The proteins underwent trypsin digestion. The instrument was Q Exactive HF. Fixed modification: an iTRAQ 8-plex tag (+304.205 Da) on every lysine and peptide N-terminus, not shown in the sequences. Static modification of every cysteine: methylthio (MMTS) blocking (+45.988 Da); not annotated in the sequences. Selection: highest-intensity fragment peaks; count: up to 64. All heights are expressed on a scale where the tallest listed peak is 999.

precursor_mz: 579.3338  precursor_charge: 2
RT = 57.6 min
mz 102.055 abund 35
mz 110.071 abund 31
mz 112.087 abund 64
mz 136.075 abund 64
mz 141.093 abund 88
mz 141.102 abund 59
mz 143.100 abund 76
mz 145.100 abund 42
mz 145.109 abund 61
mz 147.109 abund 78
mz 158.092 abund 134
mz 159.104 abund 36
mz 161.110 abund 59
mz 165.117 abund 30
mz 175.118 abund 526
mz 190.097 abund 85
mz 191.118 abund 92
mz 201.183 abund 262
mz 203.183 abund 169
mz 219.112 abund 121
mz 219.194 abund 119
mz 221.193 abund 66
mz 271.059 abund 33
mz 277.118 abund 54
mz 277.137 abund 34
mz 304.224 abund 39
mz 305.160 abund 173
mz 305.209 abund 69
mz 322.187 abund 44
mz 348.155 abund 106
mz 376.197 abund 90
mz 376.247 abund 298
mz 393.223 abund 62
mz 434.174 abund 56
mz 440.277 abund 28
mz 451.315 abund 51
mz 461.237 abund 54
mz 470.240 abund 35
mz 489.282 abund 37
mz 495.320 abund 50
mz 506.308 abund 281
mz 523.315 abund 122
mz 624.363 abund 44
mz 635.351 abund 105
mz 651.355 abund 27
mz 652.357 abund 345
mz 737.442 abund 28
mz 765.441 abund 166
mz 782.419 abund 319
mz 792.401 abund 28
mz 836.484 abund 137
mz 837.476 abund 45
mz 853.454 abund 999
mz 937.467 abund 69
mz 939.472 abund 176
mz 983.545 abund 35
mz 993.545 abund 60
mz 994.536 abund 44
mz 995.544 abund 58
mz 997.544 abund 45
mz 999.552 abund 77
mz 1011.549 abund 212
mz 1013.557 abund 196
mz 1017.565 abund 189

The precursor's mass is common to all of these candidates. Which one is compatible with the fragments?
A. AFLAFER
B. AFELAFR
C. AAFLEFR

Option B. b and y ions that find a matching peak: 6 for A, 12 for B and 6 for C.

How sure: 99%
Fragment ions: y1 (175.118), b3 (652.357), y6 (782.419), b1 (376.247), y4 (506.308), y2-NH3 (305.160), b4 (765.441), b5 (836.484), y1-NH3 (158.092), b2 (523.315), int. AF (219.112), y5 (635.351), int. AF-CO (191.118), y3-NH3 (376.197), cleaved tag (305.209), imm. R-NH3 (112.087), y3 (393.223), int. FE (277.118), int. FELA (461.237), a2 (495.320), a3 (624.363), y2 (322.187), y4-NH3 (489.282), imm. E (102.055), b6 (983.545)